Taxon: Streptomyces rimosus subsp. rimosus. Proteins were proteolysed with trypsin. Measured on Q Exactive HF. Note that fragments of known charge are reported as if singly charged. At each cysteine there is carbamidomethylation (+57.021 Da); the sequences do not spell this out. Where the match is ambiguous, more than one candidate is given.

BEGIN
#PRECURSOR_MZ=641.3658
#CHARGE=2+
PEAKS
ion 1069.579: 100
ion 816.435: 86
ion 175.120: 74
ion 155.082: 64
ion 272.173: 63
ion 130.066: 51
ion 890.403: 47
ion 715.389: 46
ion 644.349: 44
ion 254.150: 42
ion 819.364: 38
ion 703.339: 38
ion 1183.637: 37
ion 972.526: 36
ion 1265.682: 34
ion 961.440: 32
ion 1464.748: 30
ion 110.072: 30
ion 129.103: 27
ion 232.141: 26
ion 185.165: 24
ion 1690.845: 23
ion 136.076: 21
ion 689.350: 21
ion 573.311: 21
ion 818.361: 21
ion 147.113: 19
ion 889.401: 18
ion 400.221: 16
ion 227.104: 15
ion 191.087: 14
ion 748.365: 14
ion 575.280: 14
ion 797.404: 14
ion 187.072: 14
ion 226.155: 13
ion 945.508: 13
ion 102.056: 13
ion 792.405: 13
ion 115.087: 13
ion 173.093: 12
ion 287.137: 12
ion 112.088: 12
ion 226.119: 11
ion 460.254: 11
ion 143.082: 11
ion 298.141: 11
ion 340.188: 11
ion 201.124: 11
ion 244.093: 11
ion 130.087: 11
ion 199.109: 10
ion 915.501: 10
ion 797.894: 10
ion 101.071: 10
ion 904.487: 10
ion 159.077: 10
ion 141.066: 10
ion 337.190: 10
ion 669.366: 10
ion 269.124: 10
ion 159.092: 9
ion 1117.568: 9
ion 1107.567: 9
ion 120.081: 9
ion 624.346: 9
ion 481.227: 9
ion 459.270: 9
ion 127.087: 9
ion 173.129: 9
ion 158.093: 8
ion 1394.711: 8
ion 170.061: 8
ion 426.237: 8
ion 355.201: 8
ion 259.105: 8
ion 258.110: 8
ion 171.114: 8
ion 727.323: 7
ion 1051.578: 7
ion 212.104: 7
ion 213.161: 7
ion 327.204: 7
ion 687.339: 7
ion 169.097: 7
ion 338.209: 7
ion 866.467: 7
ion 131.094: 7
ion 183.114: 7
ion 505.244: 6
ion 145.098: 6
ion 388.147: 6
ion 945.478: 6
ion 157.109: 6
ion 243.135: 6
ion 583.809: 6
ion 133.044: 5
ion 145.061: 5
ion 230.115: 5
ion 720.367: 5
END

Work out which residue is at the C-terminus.
Arginine, written R.

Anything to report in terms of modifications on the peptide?
None.

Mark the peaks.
{"y1 +R": 175.12, "y5": 459.27, "y6 +N": 573.31, "y7 +A": 644.35, "y8 +A": 715.39, "y9 +T": 816.44, "y10 +V": 915.50, "y11 +G": 972.53, "y12 +P": 1069.58, "b2 +VL": 213.16, "y1-H2O": 157.11, "y1-NH3": 158.09, "y12-H2O": 1051.58, "a2": 185.17, "internal-PGV": 254.15, "internal-PGVT": 355.20, "internal-PGVTA": 426.24, "immonium R-NH3": 112.09}

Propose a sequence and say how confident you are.
VLPGVTAANAAAAR - confident

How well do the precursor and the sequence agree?
A theoretical m/z of 641.3673 puts the error at -2.4 ppm.

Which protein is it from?
Precorrin-2 C(20)-methyltransferase (cobI, A0ABY3Z424), residues 361 to 374.

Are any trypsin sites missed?
Count: 0.